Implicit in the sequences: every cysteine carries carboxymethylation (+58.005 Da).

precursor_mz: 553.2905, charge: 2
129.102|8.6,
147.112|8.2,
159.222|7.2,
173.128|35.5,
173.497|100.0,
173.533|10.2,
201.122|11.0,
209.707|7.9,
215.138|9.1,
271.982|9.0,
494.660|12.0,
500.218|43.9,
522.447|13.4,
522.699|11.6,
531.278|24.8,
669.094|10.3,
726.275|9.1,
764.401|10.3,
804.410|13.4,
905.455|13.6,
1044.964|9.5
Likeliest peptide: SLTSSVPAESK
Assignment confidence: 0.90
Mods: none; Molecular formula: C46H80N12O19; Calculated monoisotopic mass: 1104.5663 Da; Precursor mass error: +0.2 ppm; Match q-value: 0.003; Neutral mass: 1104.566 Da; Stretches of unproven order: S1-L2, S4-V6, P7-S10
What each peak is: 173.128 a2 | 531.278 y5 | 905.455 y9 | 804.410 y8 | 201.122 b2 | 129.102 y1-H2O | 147.112 y1

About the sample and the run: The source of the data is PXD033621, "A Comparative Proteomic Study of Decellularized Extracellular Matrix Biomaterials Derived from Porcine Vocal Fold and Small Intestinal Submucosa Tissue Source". Taxon: Sus scrofa. Digestion: trypsin. Mass spectrometer used: Orbitrap Fusion.